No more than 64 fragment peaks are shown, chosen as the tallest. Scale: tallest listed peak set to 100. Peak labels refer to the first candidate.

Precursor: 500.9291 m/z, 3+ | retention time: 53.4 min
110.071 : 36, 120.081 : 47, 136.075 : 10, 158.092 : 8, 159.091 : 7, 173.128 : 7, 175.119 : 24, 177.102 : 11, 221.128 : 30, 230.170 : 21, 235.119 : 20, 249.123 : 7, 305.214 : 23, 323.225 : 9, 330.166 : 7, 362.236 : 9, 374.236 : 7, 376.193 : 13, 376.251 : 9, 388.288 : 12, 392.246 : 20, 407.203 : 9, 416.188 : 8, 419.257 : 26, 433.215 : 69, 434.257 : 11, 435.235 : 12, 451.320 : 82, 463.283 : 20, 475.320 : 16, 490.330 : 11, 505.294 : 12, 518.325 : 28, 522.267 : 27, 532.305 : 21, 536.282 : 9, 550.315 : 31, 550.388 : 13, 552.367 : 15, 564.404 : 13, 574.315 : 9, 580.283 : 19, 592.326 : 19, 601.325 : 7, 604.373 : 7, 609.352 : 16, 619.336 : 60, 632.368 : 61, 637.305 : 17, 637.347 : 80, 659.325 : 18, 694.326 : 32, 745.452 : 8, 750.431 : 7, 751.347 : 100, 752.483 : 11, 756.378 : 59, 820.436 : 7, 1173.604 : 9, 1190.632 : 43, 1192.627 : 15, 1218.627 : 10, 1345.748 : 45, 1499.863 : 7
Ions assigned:
| m/z | ion |
|---|---|
| 175.119 | y_1 +R |
| 376.193 | y_4 +GGS |
| 433.215 | y_5 +G |
| 580.283 | y_6 +F |
| 637.305 | y_7 +G |
| 694.326 | y_8 +G |
| 751.347 | y_9 +G |
| 392.246 | b_1 +(+304.21)-S |
| 463.283 | b_2 +A |
| 550.315 | b_3 +S |
| 637.347 | b_4 +S |
| 750.431 | b_5 +L |
| 158.092 | y_1-NH3 |
| 416.188 | y_5-NH3 |
| 532.305 | b_3-H2O |
| 619.336 | b_4-H2O |
| 609.352 | a_4 |
| 120.081 | Imm-F |
| 305.214 | intact tag |
Call: (+304.21)-SASSLGGGFGGGSR
Confidence: firm
PTMs: a TMTpro tag on the N-terminus
Formula: C56[13C]7H102N18[15N]2O22
Calculated monoisotopic mass: 1499.7653 Da
Explained intensity: 43%
Bond coverage: 11 of 13
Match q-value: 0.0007
Taxon: Homo sapiens
Cleavage: one end was not made by the enzyme
Order not fixed by the main ion series: G11-S13

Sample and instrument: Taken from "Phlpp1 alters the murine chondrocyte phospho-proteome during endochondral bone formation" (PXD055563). In terms of species, the sample is from Mus musculus. Sample details: material: chondrocytes; extract: total protein (unenriched); fraction: 04. Digestion protease: trypsin. Spectra were acquired on Orbitrap Fusion Lumos.